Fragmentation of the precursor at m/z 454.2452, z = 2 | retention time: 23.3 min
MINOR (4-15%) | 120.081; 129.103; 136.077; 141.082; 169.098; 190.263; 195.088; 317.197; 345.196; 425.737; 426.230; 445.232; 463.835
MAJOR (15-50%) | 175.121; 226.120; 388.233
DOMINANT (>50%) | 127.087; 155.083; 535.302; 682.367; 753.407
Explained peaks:
  120.08 imm(F)
  127.09 a2
  155.08 b2
  169.10 internal PA
  175.12 y1
  226.12 b3
  317.20 y3
  388.23 y4
  425.74 y8++
  535.30 y5
  682.37 y6
  753.41 y7
Putative peptide: GPAFFAAAR
Chance of being right: 99%
Modified residues: none | Formula: C43H62N12O10 | Theoretical neutral mass: 906.4712 Da

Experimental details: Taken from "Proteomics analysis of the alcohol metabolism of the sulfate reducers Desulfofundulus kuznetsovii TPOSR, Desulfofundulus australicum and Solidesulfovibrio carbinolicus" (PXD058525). Digestion of the proteins employed trypsin. The fragmentation method was HCD, and the measurements were made on Orbitrap Exploris 480.